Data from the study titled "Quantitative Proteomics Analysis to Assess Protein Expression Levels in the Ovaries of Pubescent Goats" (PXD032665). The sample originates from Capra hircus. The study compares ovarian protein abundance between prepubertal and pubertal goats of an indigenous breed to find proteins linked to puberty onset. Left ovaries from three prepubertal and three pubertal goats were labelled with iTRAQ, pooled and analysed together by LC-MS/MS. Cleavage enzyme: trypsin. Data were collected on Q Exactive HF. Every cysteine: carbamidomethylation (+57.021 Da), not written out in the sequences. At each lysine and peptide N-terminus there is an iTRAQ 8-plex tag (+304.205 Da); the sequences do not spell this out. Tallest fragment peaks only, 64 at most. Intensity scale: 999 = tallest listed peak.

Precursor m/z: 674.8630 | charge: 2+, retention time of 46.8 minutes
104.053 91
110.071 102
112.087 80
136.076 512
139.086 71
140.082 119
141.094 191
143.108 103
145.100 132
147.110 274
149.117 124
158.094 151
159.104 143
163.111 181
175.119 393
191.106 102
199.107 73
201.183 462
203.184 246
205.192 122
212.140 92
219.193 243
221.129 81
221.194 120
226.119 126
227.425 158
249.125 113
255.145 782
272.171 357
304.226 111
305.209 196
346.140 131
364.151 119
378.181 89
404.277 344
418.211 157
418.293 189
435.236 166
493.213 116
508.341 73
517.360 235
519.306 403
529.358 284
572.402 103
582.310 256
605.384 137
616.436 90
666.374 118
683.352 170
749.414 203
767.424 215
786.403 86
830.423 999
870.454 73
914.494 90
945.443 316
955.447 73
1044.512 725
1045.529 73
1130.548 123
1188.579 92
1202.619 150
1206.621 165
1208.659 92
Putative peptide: VDFTFYPR (confidence 0.99)
Modifications: only the fixed ones; Elemental formula: C58[13C]7H93N14[15N]O16; Monoisotopic mass: 1347.7130 Da; Error: -1.1 ppm; Order taken from the database: none
Ions assigned:
112.087  imm R-NH3
136.076  imm Y
158.094  y1-NH3
175.119  y1
221.129  int FT-CO
249.125  int FT
255.145  y2-NH3
272.171  y2
346.140  int DFT-H2O
364.151  int DFT
404.277  b1
418.211  y3-NH3
435.236  y3
519.306  b2
582.310  y4
666.374  b3
683.352  y5
749.414  b4-H2O
767.424  b4
830.423  y6
914.494  b5
945.443  y7